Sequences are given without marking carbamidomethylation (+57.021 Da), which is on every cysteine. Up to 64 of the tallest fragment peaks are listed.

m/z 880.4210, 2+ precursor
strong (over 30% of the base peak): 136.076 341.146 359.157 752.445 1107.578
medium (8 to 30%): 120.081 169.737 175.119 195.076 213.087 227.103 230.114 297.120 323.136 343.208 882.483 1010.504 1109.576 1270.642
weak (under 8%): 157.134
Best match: ETQMYPEEPVNVAPR (prob. 90%)
Mods: none | Elemental formula: C76H118N20O26S | Intensity explained: 78% | Bonds covered: 6 of 14 | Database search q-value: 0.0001 | From protein: NADH-quinone oxidoreductase subunit I (nuoI, B4EZC3) | Protein's organism: Proteus mirabilis
Fragment ions: y_1 at 175.119; y_3 at 343.208; y_7 at 752.445; y_10 at 1107.578; y_11 at 1270.642; b_3 at 359.157; b_2-H2O at 213.087; b_3-H2O at 341.146; internal-PE at 227.103; internal-TQ at 230.114; imm Y at 136.076

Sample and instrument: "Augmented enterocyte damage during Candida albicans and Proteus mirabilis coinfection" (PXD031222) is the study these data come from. The study covers Candida albicans and Proteus mirabilis HI4320. Sample conditions: strain: HI4320; medium: KBM cell culture medium; treatment: none (unconditioned medium); time: 5 h. The protein sample was treated with trypsin for digestion. The instrument used was Q Exactive HF.